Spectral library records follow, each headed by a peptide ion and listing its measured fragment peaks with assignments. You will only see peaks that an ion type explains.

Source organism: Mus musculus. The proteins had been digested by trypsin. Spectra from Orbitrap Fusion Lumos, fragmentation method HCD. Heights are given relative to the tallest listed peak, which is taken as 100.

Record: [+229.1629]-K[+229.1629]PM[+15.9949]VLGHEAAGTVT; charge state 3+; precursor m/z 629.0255
201.123 8 y2-H2O
219.134 8 y2
230.170 44 whole tag
294.218 17 b1++
465.796 15 b4++
522.338 23 b5++
550.849 100 b6++
587.428 29 b1
619.378 92 b7++
683.899 48 b8++
719.418 28 b9++
754.935 9 b10++
783.447 8 b11++
824.965 15 b12-H2O++
1036.690 19 b6-CH4SO
1100.688 9 b6
Match confidence: 98%

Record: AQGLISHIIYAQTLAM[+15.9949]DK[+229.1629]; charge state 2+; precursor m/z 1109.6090
183.076 10 b2-NH3
200.103 20 b2
230.170 59 whole tag
240.098 6 b3-NH3
257.124 54 b3
299.172 9 int. QGL
320.172 9 int. ISH-H2O
338.182 41 int. ISH
342.214 22 a4
370.209 22 b4
376.276 100 y1
451.267 18 int. LISH
455.298 7 a5
483.293 6 b5
491.303 20 y2
574.340 35 y3-CH4SO
638.339 6 y3
645.377 38 y4-CH4SO
679.389 27 a7
689.373 24 b7-H2O
707.384 43 b7
709.376 10 y4
758.462 19 y5-CH4SO
792.473 19 a8
802.456 6 b8-H2O
820.468 34 b8
859.509 26 y6-CH4SO
923.510 6 y6
933.552 18 b9
987.568 16 y7-CH4SO
1058.604 29 y8-CH4SO
1096.615 6 b10
1097.618 6 b10 M+1
1122.603 6 y8
1221.667 37 y9-CH4SO
1222.671 47 y9-CH4SO M+1
1285.667 7 y9
1286.668 9 y9 M+1
1334.752 35 y10-CH4SO
1335.755 52 y10-CH4SO M+1
1398.751 6 y10
1399.752 10 y10 M+1
1447.835 9 y11-CH4SO
Match confidence: 99%

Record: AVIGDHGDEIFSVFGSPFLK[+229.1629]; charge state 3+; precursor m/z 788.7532
120.081 65 F immonium
143.118 7 a2
171.113 4 b2
205.097 6 int. FG
217.134 21 int. PF-CO
230.170 16 whole tag
245.129 10 int. PF
292.129 4 int. FGS
310.115 4 int. GDH
367.244 10 y4++
376.276 63 y1
489.360 60 y2
565.310 6 a6
593.304 11 b6
636.429 38 y3
650.326 5 b7
733.481 100 y4
765.353 15 b8
820.513 10 y5
859.525 7 y6-H2O
866.401 7 a9
876.385 4 b9-H2O
877.535 35 y6
894.395 52 b9
979.484 9 a10
1007.480 51 b10
1024.603 19 y7
1126.553 4 a11
1154.549 14 b11
1223.570 39 b12-H2O
1224.573 50 b12-H2O M+1
1241.580 12 b12
1242.584 17 b12 M+1
1322.637 7 b13-H2O
1323.640 10 b13-H2O M+1
1340.648 5 b13
Match confidence: 99%

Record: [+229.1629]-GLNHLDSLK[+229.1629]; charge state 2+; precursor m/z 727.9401
230.170 85 whole tag
251.150 4 int. HL
252.109 6 int. NH
259.197 6 a1
287.192 29 b1
365.193 5 int. LNH
372.281 29 a2
376.276 51 y1
400.276 31 b2
471.285 5 y6++
486.324 13 a3
489.360 16 y2
514.319 64 b3
576.392 91 y3
623.382 43 a4
651.378 65 b4
691.419 56 y4
718.935 15 prec-H2O++
719.428 38 prec-NH3++
736.466 12 a5
764.461 32 b5
804.503 49 y5
862.462 11 b6-NH3
879.488 100 b6
938.524 6 a7
941.561 27 y6
948.510 13 b7-H2O
949.495 4 b7-NH3
966.520 24 b7
1038.573 7 y7-NH3
1051.610 13 a8
1055.604 17 y7
1061.590 7 b8-H2O
1079.604 20 b8
1168.688 4 y8
Match confidence: 99%

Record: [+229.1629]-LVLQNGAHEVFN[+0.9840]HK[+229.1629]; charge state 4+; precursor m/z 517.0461
120.081 12 F immonium
230.170 36 whole tag
257.171 30 y2++
267.109 8 int. HE
314.684 6 y3++
315.259 6 a1
343.254 28 b1
376.276 100 y1
414.328 6 a2
442.323 64 b2
493.268 5 y6-H2O++
513.334 52 y2
531.817 13 b8++
555.406 41 b3
570.804 6 y7++
587.824 8 b9-NH3++
596.338 13 b9++
628.361 15 y3
645.872 5 b10++
683.465 17 b4
757.418 5 y4-H2O
775.429 14 y4
854.529 10 b6
897.571 5 a7
908.538 7 b7-NH3
925.566 23 b7
Match confidence: 99%